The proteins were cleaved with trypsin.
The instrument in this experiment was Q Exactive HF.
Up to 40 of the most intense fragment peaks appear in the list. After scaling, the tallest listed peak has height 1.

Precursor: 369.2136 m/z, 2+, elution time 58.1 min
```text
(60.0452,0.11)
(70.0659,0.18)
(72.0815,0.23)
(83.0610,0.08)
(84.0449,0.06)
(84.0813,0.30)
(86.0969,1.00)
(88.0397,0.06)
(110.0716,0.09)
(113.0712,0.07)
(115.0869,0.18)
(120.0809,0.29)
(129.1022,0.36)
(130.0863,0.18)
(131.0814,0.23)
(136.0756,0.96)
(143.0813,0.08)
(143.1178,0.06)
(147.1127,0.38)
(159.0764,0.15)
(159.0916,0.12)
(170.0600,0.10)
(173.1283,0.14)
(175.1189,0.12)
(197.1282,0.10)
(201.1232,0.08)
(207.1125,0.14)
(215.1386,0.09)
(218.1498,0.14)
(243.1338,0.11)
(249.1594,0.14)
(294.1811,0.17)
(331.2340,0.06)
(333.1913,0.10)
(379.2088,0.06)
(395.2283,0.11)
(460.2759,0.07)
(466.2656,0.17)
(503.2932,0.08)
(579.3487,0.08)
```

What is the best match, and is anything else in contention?
ASLATFK, 0.99

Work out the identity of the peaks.
60.0452	immonium S
84.0813	immonium K-17
86.0969	immonium L/I
120.0809	immonium F
129.1022	y1-18
130.0863	y1-17
131.0814	a2
147.1127	y1
159.0764	b2
294.1811	y2
395.2283	y3
466.2656	y4
579.3487	y5